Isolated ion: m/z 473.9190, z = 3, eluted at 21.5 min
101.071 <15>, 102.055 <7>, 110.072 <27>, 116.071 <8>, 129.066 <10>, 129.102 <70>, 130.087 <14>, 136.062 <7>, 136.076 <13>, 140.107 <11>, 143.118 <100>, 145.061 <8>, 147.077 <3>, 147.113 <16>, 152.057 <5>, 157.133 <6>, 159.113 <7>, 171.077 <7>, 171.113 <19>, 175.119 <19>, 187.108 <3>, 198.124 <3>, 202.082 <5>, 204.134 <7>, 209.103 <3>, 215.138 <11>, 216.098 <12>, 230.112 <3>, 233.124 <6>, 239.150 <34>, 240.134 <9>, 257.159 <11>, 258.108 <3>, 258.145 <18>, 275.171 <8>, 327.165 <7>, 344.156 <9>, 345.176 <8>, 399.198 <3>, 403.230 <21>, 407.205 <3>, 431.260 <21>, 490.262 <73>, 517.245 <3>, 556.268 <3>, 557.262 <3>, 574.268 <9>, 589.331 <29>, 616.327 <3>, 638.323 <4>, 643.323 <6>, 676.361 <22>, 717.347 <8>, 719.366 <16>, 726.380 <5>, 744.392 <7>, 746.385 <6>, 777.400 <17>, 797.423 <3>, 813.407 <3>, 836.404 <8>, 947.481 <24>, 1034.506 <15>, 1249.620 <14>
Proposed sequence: GLSKEQTSVSGAQK [99%]
Modified residues: none
Calculated mass: 1418.7365 Da
Mass error: -1.0 ppm
Matched intensity: 62%
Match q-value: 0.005
Neutral mass: 1418.735 Da
Stretches of unproven order: G1-L2, E5-T7, G11-A12
Fragment ions:
147.113: y(1)
275.171: y(2)
403.230: y(4)
490.262: y(5)
589.331: y(6)
676.361: y(7)
1034.506: y(10)
171.113: b(2)
258.145: b(3)
744.392: b(7)
129.102: y(1)-H2O
130.087: y(1)-NH3
257.159: y(2)-H2O
240.134: b(3)-H2O
726.380: b(7)-H2O
813.407: b(8)-H2O
407.205: b(8)-H2O++
143.118: a(2)
129.066: int(GA)
145.061: int(SG)
159.113: int(SV-CO)
187.108: int(SV)
216.098: int(SGA)
230.112: int(QT)
258.108: int(EQ)
327.165: int(SKE-H2O)
344.156: int(SGAQ)
345.176: int(SKE)
101.071: imm. Q
102.055: imm. E

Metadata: Proteins were subjected to digestion with trypsin. Instrument of acquisition: Q Exactive HF.